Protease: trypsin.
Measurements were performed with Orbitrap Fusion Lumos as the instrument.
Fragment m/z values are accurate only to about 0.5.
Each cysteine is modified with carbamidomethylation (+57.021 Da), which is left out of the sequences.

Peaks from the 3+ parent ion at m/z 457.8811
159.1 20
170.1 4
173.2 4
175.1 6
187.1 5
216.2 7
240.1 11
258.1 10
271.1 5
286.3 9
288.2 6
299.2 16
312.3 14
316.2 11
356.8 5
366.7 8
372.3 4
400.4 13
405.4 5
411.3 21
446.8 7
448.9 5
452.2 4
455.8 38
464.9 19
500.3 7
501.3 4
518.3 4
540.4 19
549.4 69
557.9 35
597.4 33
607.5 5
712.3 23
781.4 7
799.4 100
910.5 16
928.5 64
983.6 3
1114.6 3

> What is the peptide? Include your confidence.
  GTVWESDGEVHR	99%

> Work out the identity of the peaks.
175.1  y1
240.1  b3-H2O
258.1  b3
299.2  y5++
312.3  y2
356.8  y6++
372.3  y9+++
400.4  y7++
405.4  y10+++
411.3  y3
452.2  precursor-H2O+++
455.8  y8-H2O++
464.9  y8++
540.4  y4
557.9  y9++
597.4  y5
607.5  y10++
712.3  y6
781.4  y7-H2O
799.4  y7
910.5  y8-H2O
928.5  y8
1114.6  y9

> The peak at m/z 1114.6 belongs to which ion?
At m/z 1114.6 the ion is y9, which denotes the last 9 residues (WESDGEVHR), charge 1+.

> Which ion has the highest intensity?
At m/z 799.4 the ion is y7, which denotes the last 7 residues (SDGEVHR), charge 1+.

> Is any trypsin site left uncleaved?
No site was missed.